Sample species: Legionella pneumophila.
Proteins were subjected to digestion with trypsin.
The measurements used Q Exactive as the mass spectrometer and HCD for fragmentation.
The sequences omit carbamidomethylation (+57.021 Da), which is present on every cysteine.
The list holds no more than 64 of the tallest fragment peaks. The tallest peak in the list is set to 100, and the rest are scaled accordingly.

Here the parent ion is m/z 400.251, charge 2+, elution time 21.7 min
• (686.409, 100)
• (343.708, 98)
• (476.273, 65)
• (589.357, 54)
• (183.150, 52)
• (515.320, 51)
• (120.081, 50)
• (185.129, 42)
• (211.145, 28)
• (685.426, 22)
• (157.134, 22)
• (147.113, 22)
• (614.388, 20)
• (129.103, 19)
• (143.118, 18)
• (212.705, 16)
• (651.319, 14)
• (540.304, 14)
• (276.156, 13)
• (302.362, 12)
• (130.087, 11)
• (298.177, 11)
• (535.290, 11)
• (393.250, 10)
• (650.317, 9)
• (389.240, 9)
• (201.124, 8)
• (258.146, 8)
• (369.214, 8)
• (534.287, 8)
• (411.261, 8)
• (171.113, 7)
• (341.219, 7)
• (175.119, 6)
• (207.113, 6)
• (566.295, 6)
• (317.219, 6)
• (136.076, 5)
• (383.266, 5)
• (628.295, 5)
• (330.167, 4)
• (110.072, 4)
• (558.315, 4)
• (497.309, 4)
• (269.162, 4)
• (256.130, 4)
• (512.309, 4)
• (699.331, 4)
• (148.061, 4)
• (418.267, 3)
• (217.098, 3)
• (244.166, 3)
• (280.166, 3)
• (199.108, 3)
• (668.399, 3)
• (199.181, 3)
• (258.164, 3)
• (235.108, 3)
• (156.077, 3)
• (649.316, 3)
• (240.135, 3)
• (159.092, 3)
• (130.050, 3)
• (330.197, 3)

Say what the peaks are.
mz,ion
147.113,y1
276.156,y2
389.240,y3
476.273,y4
589.357,y5
686.409,y6
343.708,y6++
211.145,b2
411.261,b4
129.103,y1-H2O
130.087,y1-NH3
258.146,y2-H2O
668.399,y6-H2O
393.250,b4-H2O
183.150,a2
383.266,a4
201.124,int(IS)
280.166,int(PIS-H2O)
298.177,int(PIS)
330.167,int(SLE)
540.304,int(PISLE)

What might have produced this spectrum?
#1 IPISLEK - secure

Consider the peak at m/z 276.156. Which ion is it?
m/z 276.156 = y2; the last 2 residues (EK), charge 1+.

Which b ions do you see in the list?
b2 and b4.

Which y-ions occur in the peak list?
y1, y2, y3, y4, y5 and y6.